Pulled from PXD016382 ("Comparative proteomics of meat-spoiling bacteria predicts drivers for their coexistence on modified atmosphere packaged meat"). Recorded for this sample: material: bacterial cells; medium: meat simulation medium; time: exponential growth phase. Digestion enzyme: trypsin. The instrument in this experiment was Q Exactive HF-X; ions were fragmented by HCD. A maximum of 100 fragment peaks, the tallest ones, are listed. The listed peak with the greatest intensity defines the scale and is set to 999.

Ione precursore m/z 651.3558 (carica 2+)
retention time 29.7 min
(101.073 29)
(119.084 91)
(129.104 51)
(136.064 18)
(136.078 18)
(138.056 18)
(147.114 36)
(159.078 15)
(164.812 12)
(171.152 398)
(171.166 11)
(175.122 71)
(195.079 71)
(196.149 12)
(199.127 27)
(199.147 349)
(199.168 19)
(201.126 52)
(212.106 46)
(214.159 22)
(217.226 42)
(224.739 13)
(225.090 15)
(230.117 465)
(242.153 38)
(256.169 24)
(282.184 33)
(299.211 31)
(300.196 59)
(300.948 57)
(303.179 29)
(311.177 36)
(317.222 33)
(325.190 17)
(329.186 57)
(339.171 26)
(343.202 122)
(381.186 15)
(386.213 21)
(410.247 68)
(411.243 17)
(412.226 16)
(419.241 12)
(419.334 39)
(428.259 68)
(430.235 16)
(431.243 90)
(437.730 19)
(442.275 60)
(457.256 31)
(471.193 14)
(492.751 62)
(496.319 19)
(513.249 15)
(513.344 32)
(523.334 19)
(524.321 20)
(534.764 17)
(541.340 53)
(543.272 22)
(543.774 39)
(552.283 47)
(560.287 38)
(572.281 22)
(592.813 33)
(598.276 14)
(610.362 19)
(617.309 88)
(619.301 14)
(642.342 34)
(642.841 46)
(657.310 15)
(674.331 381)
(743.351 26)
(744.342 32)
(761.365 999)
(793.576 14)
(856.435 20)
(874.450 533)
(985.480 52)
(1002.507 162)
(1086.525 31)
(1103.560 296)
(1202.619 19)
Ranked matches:
1. VVTQLSGGEQQR: very strong, 99%
Calculated monoisotopic mass: 1300.6735 Da | Error: +18.1 ppm | Bond coverage: 10 of 11 | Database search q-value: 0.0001 | From protein: ABC transporter ATP-binding protein (yclH, A0A1D2LP82) | Neutral mass: 1300.697 Da
Assignments: y_1 (175.122) | y_2 (303.179) | y_3 (431.243) | y_4 (560.287) | y_5 (617.309) | y_6 (674.331) | y_7 (761.365) | y_7++ (381.186) | y_8 (874.450) | y_8++ (437.730) | y_9 (1002.507) | y_10 (1103.560) | y_10++ (552.283) | b_2 (199.147) | b_3 (300.196) | b_4 (428.259) | b_5 (541.340) | y_6-NH3 (657.310) | y_7-H2O (743.351) | y_7-NH3 (744.342) | y_8-H2O (856.435) | y_9-NH3 (985.480) | y_9-H2O++ (492.751) | y_10-NH3 (1086.525) | y_10-NH3++ (543.774) | y_11-H2O++ (592.813) | b_3-H2O (282.184) | b_4-H2O (410.247) | b_5-H2O (523.334) | b_6-H2O (610.362) | a_2 (171.152) | a_5 (513.344) | prec-H2O++ (642.342) | prec-NH3++ (642.841) | VT internal (201.126) | TQ-H2O internal (212.106) | QL-CO internal (214.159) | TQ internal (230.117) | QL internal (242.153) | VTQ-H2O internal (311.177) | TQL-H2O internal (325.190) | VTQ internal (329.186) | TQL internal (343.202) | TQLS internal (430.235) | VTQL internal (442.275) | immonium Q (101.073)